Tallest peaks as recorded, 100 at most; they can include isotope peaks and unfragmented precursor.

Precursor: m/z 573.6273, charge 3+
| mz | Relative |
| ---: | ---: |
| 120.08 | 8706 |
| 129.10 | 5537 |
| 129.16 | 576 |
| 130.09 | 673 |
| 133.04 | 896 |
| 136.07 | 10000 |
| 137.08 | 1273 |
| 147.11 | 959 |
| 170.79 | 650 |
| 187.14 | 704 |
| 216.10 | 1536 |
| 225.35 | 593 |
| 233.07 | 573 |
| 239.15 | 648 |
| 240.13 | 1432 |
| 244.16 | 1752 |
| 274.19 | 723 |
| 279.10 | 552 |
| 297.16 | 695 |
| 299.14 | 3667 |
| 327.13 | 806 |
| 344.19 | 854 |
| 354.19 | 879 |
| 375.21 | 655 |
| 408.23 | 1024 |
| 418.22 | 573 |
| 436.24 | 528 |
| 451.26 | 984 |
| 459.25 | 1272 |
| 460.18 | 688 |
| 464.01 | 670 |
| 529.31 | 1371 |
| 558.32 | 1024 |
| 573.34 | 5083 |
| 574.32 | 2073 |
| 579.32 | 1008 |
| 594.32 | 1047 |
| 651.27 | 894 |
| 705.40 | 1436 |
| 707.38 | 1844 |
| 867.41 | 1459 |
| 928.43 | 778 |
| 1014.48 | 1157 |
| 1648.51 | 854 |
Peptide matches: {"LSHIQQC(+57.02)FFVSQKP": "99%"}
Intensity explained: 34% | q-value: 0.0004 | Protein match: Domain of unknown function DB domain-containing protein (pqn-32, Q9XV50) | Position in protein: 579-592 | Order not fixed by the main ion series: L1-I4, S11-Q12, K13-P14
Fragment ions:
120.08,imm(F)
133.04,imm(C(cam))
244.16,y_2
344.19,y_6-H2O^2
354.19,b_6^2
418.22,y_7-NH3^2
451.26,b_4
459.25,y_4
558.32,y_5
579.32,b_5
705.40,y_6
707.38,b_6
867.41,b_7
1014.48,b_8

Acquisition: The sample was sourced from Caenorhabditis elegans. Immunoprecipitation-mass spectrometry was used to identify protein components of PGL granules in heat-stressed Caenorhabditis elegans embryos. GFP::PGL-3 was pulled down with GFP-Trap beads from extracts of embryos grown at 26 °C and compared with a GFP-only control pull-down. Conditions of this sample: material: embryos; treatment: heat stress (26 °C); extract: GFP-Trap immunoprecipitation. Proteolysis: trypsin. Recorded with HCD fragmentation (instrument: Orbitrap Exploris 480).